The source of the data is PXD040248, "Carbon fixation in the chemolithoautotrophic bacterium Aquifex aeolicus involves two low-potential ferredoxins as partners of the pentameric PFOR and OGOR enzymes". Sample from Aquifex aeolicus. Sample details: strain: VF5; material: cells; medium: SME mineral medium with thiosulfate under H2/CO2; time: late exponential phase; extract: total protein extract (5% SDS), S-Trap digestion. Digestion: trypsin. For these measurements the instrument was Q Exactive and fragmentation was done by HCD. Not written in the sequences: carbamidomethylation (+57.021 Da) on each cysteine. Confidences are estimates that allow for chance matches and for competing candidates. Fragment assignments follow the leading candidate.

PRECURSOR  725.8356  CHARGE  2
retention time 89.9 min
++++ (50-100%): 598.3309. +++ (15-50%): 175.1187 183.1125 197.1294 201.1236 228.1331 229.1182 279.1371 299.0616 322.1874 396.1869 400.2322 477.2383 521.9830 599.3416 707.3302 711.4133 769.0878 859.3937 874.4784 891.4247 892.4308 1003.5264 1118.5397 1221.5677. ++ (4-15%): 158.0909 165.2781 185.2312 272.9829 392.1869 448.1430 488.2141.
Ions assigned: 175.1187 = y_1 +R, 400.2322 = y_3 +PQ, 598.3309 = y_5 +PT, 711.4133 = y_6 +I, 874.4784 = y_7 +Y, 1003.5264 = y_8 +E, 1118.5397 = y_9 +D, 448.1430 = b_4, 158.0909 = a_2
Interpretation: NAM[+15.9949]DEYIPTPQR, probability 99%
PTMs: oxidation on M3
Monoisotopic mass: 1449.6558 Da
Precursor error: +0.6 ppm
Share of listed intensity explained: 38%
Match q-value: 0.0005
Protein: Elongation factor Tu (tufA, O66429)
Residues: 203-214
Neutral mass: 1449.657 Da
Peptide ends: one end was not made by the enzyme
Order taken from the database: N1-M3, P8-T9, P10-Q11